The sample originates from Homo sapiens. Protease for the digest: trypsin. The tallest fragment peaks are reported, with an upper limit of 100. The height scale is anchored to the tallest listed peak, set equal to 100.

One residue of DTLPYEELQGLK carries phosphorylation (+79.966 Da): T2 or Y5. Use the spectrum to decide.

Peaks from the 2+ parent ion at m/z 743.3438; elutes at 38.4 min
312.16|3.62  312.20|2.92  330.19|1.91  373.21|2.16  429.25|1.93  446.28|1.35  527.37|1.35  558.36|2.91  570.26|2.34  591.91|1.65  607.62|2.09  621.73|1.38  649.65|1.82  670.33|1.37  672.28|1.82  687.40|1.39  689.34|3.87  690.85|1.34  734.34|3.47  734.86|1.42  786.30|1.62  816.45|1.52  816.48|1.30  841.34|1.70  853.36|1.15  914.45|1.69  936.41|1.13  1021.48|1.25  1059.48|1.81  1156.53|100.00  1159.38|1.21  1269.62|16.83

Looking at y8 at 1059.48, y9 at 1156.53 and y10 at 1269.62, the match is with Y5, not with T2. Y5 is the site: DTLPY(+79.97)EELQGLK.

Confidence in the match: confident, 99%
Peaks accounted for:
558.36,y5
687.40,y6
816.45,y7
1059.48,y8
1156.53,y9
1269.62,y10
570.26,y9-NH3^2
312.16,b3-H2O
734.34,p-H2O^2